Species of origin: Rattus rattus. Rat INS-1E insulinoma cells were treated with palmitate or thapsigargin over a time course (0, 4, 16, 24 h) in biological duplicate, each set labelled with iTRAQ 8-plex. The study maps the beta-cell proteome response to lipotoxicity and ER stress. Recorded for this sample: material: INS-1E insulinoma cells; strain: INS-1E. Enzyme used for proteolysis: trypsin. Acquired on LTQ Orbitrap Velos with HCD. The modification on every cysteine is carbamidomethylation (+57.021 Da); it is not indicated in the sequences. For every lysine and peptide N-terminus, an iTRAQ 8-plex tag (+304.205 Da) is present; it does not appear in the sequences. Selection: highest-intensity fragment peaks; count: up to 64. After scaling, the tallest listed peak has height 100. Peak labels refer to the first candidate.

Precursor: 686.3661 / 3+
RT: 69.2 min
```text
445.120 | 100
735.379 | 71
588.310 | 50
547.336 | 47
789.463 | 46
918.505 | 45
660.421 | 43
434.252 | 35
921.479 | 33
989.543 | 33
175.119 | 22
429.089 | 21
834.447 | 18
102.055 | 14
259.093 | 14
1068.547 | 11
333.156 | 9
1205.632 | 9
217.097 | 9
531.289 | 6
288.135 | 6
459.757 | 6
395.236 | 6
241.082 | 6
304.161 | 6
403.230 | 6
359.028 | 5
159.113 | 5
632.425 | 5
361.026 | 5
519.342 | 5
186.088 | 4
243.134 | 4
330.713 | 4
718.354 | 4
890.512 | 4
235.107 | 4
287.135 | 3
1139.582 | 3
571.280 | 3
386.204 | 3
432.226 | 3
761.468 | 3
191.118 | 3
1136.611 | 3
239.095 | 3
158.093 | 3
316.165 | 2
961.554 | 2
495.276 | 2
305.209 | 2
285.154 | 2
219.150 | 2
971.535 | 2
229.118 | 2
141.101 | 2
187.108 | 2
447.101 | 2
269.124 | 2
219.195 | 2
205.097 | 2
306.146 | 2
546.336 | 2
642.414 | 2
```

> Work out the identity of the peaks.
y1 +R = 175.119, y2 +E = 304.161, y3 +V = 403.230, y4 +Q = 531.289, y5 +G = 588.310, y6 +F = 735.379, y7 +V = 834.447, y8 +S = 921.479, y9 +F = 1068.547, y10 +A = 1139.582, b1 +E = 434.252, b2 +L = 547.336, b3 +L = 660.421, b4 +E = 789.463, b5 +E = 918.505, b6 +A = 989.543, b7 +F = 1136.611, y1-NH3 = 158.093, y2-NH3 = 287.135, y3-NH3 = 386.204, y5-NH3 = 571.280, y6-NH3 = 718.354, b3-H2O = 642.414, b6-H2O = 971.535, b8-H2O = 1205.632, a2 = 519.342, a3 = 632.425, a4 = 761.468, a5 = 890.512, a6 = 961.554, int SV-CO = 159.113, int GQ = 186.088, int SV = 187.108, int FG = 205.097, int FS-H2O = 217.097, int VE = 229.118, int FS = 235.107, int EE-H2O = 241.082, int LE = 243.134, int EE = 259.093, int GQV = 285.154, int AFS-H2O = 288.135, int AFS = 306.146, int FGQ = 333.156, int VFGQ = 432.226, imm(E) = 102.055, cleaved tag = 305.209

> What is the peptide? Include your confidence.
* ELLEEAFSVFGQVER: 99%

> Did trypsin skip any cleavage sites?
No site was missed.

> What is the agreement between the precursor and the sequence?
The expected m/z is 686.3667, making the error -0.9 ppm.